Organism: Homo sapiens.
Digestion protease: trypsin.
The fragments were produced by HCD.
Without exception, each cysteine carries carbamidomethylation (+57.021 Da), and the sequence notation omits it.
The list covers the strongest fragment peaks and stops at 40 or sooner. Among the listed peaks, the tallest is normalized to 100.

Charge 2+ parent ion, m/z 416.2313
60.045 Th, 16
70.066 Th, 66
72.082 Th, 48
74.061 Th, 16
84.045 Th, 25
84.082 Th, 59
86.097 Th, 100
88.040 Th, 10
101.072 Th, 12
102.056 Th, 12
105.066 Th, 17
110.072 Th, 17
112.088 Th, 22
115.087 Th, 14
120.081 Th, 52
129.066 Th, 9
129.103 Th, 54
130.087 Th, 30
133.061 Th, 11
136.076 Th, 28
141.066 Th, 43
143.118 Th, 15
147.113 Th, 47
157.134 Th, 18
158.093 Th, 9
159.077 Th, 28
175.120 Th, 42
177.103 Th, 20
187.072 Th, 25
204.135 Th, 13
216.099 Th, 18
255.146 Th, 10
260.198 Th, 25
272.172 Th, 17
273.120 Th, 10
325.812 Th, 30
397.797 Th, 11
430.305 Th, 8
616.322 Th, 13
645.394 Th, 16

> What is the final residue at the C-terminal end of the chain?
Lysine, symbol K.

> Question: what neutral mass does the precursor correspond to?
A neutral mass of 830.448 Da follows from (m/z − 1.00728) × 2.

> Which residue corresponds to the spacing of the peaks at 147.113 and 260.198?
The gap comes to 113.085. The residue that fits is leucine or isoleucine (L/I), residue mass 113.084.

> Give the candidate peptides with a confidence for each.
  ADTNGIIK, probability 0.98

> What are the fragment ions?
y1+ (147.113) | y2+ (260.198) | y4+ (430.305) | y6+ (645.394) | b2+ (187.072) | y1-H2O+ (129.103) | y1-NH3+ (130.087) | a2+ (159.077) | TNG internal (273.120) | immonium T (74.061) | immonium K-NH3 (84.082) | immonium L/I (86.097) | immonium D (88.040)

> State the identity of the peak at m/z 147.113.
Identity of m/z 147.113: y1+ - the last residue (K), charge 1+.

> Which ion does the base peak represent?
The peak at m/z 86.097 belongs to immonium L/I, i.e. the immonium ion of leucine or isoleucine.

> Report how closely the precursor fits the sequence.
theoretical_mz=416.2322; error=-2.1 ppm.